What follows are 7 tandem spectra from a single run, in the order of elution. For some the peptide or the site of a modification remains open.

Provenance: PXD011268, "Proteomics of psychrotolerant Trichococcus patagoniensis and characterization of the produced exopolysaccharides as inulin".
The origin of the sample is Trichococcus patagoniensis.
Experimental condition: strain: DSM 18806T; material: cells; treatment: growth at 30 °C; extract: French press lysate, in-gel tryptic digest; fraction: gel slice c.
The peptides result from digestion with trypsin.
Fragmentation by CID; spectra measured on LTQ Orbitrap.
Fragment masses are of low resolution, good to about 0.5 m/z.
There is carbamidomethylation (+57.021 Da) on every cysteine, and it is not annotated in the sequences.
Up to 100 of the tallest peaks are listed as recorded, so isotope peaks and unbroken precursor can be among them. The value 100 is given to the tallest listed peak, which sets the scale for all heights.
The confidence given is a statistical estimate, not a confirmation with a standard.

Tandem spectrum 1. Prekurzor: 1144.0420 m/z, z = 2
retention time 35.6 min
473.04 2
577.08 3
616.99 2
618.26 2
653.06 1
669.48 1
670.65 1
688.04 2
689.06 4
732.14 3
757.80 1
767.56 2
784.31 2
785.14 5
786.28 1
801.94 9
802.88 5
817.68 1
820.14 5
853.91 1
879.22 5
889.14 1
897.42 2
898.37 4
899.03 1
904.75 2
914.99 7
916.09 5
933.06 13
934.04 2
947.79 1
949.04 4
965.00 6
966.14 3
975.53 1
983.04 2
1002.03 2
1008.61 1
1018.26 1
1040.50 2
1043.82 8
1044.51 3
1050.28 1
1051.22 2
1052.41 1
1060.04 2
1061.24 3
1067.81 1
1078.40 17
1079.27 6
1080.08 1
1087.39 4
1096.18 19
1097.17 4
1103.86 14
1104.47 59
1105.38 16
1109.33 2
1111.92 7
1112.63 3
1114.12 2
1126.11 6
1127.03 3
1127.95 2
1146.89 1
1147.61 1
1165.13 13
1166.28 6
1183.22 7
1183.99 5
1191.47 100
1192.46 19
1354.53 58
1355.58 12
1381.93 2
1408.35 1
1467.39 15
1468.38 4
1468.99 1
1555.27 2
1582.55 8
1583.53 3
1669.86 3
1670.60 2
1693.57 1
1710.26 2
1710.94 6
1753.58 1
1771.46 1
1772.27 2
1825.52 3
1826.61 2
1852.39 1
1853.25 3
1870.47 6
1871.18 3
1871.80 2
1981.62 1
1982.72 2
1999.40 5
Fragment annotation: y5 at 616.99, y6 +D at 732.14, y7 +M[+15.9949] at 879.22, y9 +PQ at 1104.47, y10 +S at 1191.47, y11 +Y at 1354.53, y12 +I at 1467.39, y13 +D at 1582.55, y15 +DQ at 1825.52, y17++ +FN at 1043.82, b5 at 577.08, b7 +QD at 820.14, b8 +I at 933.06, b9 +Y at 1096.18, b10 +S at 1183.22, b13 +PQM[+15.9949] at 1555.27, b16 +DTV at 1870.47, b7-H2O at 801.94, b10-H2O at 1165.13, b9-H2O or y18-H2O++ at 1078.40, b7-H2O iso1 at 802.88, b8 iso1 at 934.04, b9 iso1 at 1097.17, y9 iso1 at 1105.38, y10 iso1 at 1192.46, y11 iso1 at 1355.58, y12 iso1 at 1468.38, y13 iso1 at 1583.53, y15 iso1 at 1826.61
First choice: ISFNDQDIYSPQM[+15.9949]DTVELR [99%]
Theoretical neutral mass: 2286.0474 Da | Matched intensity: 69% | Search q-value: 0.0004 | Taxon: Trichococcus patagoniensis | Neutral mass: 2286.069 Da

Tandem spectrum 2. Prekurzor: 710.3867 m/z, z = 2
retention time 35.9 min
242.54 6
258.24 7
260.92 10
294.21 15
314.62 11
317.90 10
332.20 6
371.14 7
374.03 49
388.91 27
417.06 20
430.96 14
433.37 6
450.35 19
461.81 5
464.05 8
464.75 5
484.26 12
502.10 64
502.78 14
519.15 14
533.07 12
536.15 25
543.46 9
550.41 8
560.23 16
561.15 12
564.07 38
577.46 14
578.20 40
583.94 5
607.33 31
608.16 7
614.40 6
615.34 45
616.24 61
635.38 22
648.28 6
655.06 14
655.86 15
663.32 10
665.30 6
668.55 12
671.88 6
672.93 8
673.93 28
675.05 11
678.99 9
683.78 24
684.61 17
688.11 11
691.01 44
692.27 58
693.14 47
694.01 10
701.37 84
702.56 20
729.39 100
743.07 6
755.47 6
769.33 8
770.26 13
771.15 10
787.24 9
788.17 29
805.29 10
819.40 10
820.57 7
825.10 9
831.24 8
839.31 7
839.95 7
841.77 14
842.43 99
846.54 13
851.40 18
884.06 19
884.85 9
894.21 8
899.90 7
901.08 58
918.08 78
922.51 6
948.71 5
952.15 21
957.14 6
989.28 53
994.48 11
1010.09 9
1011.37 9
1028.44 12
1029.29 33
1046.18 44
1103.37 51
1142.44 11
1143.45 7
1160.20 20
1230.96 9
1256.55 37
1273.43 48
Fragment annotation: y3 +NLK at 374.03, y4 +Q at 502.10, y5 +I at 615.34, y6 +N at 729.39, y7 +L at 842.43, y8 +F at 989.28, y9 +N at 1103.37, y10++ +Q at 616.24, b4 at 430.96, b5 +F at 578.20, b6 +L at 691.01, b7 +N at 805.29, b8 +I at 918.08, b9 +Q at 1046.18, b10 +N at 1160.20, b11 +L at 1273.43, b7-H2O at 787.24, b7-NH3 at 788.17, b9-H2O at 1028.44, b10-H2O at 1142.44, precursor-H2O++ at 701.37
First choice: STQNFLNIQNLK [99%]
Theoretical neutral mass: 1418.7518 Da | Matched intensity: 47% | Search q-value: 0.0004 | Taxon: Trichococcus patagoniensis | Neutral mass: 1418.759 Da

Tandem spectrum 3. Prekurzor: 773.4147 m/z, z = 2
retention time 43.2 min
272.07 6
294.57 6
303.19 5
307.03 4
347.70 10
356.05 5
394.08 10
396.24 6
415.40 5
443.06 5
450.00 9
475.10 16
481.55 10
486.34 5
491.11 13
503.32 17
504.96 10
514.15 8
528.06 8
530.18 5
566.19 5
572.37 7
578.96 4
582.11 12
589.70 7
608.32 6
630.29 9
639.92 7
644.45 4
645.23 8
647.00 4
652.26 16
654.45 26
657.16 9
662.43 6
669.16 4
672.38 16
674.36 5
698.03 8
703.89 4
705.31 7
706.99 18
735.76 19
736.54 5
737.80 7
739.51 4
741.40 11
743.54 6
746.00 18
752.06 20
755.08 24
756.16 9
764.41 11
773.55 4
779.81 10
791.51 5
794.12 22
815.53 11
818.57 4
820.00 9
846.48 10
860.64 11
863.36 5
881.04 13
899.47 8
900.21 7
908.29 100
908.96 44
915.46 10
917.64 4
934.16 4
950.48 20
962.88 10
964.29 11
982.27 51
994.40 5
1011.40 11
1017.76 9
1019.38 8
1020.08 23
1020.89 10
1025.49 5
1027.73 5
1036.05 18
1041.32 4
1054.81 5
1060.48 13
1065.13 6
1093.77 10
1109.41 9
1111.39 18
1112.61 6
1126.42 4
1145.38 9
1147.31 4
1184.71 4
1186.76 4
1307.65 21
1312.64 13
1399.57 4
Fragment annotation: y5 at 491.11, y8 +SSS at 752.06, y10 +VL at 964.29, b5 at 582.11, b7 +VL at 794.12, b13 at 1312.64, b14 +S at 1399.57, b8-H2O at 863.36, precursor-H2O++ at 764.41
First choice: GFLYTVLSSSGSISK [90%]
Theoretical neutral mass: 1544.8086 Da | Matched intensity: 10% | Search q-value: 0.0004 | Taxon: Trichococcus patagoniensis | Neutral mass: 1544.815 Da

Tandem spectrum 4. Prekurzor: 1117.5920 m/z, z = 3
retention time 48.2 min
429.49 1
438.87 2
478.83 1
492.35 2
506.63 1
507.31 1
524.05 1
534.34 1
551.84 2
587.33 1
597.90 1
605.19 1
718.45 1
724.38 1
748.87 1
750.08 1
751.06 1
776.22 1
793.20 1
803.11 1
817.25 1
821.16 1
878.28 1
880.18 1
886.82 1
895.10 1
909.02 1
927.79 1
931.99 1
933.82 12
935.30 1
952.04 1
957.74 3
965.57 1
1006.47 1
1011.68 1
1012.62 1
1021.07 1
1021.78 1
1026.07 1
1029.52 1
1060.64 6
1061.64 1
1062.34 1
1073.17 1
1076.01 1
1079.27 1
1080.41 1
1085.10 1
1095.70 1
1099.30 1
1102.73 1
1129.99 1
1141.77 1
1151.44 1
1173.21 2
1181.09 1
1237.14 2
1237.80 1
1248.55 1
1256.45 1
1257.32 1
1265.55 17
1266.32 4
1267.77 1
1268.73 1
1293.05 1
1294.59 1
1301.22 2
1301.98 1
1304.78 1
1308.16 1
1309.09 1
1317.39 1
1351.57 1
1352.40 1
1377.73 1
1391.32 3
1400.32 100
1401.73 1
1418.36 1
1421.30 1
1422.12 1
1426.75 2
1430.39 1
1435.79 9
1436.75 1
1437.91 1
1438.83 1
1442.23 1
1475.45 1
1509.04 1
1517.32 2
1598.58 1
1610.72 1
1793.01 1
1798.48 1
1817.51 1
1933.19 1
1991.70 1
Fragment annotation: y22++ at 1173.21, y23++ +Q at 1237.14, y24++ +G at 1265.55, y27++ +PTA at 1400.32, y27+++ at 933.82, y28++ +A at 1435.79, y28+++ at 957.74, y29++ +Y at 1517.32, y30+++ +F at 1060.64, y27-H2O++ at 1391.32
First choice: LGFYAPTAGQEASQLGSIAAIDKEDVLLPGYR [90%]
Theoretical neutral mass: 3349.7194 Da | Matched intensity: 72% | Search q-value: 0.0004 | Taxon: Trichococcus patagoniensis | Neutral mass: 3349.754 Da

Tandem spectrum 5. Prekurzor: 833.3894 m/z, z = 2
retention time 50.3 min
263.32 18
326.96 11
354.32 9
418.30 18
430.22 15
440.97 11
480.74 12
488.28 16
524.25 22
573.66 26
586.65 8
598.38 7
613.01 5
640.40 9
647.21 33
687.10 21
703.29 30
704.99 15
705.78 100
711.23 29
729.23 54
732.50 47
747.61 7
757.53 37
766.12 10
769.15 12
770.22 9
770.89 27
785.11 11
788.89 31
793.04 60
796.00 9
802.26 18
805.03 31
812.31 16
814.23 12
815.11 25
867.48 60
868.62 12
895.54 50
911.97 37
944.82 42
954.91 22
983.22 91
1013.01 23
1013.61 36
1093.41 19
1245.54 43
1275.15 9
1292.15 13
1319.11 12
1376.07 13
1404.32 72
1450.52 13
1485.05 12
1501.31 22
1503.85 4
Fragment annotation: y7 at 766.12, y8 +E at 895.54, y10 +PT at 1093.41, b10 at 1013.61, b13 +FDE at 1404.32, b14 +V at 1503.85
First choice: VGDGPFPTELFDEVGS [65%]
Neutral mass: 1664.764 Da

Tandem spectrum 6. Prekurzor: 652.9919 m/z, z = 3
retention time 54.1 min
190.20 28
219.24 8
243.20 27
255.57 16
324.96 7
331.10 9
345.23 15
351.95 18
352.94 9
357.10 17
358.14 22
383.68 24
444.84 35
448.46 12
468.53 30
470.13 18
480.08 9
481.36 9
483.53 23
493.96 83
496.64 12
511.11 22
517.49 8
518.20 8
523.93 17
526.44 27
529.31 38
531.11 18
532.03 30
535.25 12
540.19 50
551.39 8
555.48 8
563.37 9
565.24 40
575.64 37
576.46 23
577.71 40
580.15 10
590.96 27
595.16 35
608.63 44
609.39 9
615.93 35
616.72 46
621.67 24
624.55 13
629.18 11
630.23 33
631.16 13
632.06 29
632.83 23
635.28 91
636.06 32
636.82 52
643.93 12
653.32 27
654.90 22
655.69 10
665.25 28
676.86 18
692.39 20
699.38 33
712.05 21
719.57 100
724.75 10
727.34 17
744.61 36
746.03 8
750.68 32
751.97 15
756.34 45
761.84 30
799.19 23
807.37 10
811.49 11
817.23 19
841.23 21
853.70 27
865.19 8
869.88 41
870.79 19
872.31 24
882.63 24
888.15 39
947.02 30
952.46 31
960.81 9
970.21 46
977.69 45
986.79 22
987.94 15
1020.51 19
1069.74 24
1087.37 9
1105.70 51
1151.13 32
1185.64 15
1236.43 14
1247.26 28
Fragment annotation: y5 at 595.16, y7 +DP at 807.37, y8 +Y at 970.21, y9++ +V at 535.25, y13++ at 719.57, b7 at 817.23, b8 +A at 888.15, b8++ at 444.84, b9++ +V at 493.96, b10++ +Y at 575.64, b7-H2O at 799.19, b15++ or y15-H2O++ at 841.23
First choice: QEDFILAAVYDPFATEK [99%]
Theoretical neutral mass: 1955.9517 Da | Matched intensity: 18% | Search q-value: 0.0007 | Taxon: Trichococcus patagoniensis | Neutral mass: 1955.954 Da

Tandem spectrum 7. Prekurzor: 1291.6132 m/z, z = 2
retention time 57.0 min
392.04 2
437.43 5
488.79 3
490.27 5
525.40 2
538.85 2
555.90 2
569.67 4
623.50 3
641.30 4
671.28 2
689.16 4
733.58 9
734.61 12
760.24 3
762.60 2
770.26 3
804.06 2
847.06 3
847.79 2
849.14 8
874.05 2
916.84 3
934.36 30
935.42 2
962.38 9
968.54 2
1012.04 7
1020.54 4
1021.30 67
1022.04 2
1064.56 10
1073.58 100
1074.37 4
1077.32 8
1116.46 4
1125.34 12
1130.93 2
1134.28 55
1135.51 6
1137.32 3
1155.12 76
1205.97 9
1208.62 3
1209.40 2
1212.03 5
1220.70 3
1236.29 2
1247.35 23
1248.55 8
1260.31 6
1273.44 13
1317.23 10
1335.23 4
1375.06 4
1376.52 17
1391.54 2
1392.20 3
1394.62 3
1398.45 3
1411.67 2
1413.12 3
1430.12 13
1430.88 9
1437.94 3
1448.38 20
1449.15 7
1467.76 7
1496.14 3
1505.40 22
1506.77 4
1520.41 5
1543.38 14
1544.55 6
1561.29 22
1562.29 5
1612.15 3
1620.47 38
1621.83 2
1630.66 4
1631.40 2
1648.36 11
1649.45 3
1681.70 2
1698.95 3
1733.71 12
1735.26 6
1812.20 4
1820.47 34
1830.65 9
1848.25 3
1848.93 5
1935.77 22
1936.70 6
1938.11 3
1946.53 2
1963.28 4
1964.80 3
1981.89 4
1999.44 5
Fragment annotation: y7 at 847.06, y8 +S at 934.36, y9 +S at 1021.30, y10 +L at 1134.28, y11 +I at 1247.35, y12 +E at 1376.52, y13 +E at 1505.40, y14 +D at 1620.47, y15 +I at 1733.71, y16 +S at 1820.47, y17 +D at 1935.77, y19++ +PI at 1073.58, y20++ +Y at 1155.12, b7 at 849.14, b8 +I at 962.38, b9 +D at 1077.32, b11 +EE at 1335.23, b12 +I at 1448.38, b13 +L at 1561.29, b14 +S at 1648.36, b11-H2O at 1317.23, b13-H2O at 1543.38, b16-H2O at 1830.65, y8 iso1 at 935.42, y11 iso1 at 1248.55, b13-H2O iso1 at 1544.55, b13 iso1 at 1562.29, b14 iso1 at 1649.45, y17 iso1 at 1936.70
First choice: SWYPIDSIDEEILSSIDEDEVK [99%]
Theoretical neutral mass: 2581.1959 Da | Matched intensity: 68% | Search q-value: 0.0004 | Taxon: Trichococcus patagoniensis | Neutral mass: 2581.212 Da